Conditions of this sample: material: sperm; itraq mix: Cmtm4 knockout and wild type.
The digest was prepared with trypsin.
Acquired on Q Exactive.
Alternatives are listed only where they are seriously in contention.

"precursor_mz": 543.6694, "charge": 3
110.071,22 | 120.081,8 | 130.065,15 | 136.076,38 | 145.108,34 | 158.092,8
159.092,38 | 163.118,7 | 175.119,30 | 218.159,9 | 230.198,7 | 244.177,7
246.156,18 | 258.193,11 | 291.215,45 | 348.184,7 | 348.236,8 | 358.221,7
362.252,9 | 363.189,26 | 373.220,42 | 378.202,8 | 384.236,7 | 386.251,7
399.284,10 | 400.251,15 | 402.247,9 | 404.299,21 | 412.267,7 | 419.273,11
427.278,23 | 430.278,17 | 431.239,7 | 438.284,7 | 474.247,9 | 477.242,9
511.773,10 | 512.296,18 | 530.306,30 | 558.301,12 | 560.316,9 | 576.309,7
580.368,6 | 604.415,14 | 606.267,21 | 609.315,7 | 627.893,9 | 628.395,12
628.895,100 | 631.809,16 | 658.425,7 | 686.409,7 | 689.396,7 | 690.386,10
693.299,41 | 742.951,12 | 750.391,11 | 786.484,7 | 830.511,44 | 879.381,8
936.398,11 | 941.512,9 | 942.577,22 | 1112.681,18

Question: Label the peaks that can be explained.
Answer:
291.215  y1 +K[iTRAQ4plex]
404.299  y2 +L
604.415  y4 +SI
830.511  y6 +PE
580.368  y8^2 +GK[iTRAQ4plex]
628.895  y9^2 +P
686.409  y10^2 +D
258.193  b1 +[iTRAQ4plex]-L
373.220  b2 +D
400.251  b5^2 +PGK[iTRAQ4plex]
230.198  a1
427.278  PGK[iTRAQ4plex] internal
145.108  tag ion

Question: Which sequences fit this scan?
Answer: [iTRAQ4plex]-LDPGK[iTRAQ4plex]PESILK[iTRAQ4plex]
Match confidence: 0.99

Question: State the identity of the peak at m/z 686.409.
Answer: Assignment for m/z 686.409: y10^2, i.e. the last 10 residues (DPGKPESILK), charge 2+.

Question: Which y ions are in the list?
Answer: y1, y2, y4, y6, y8, y9 and y10.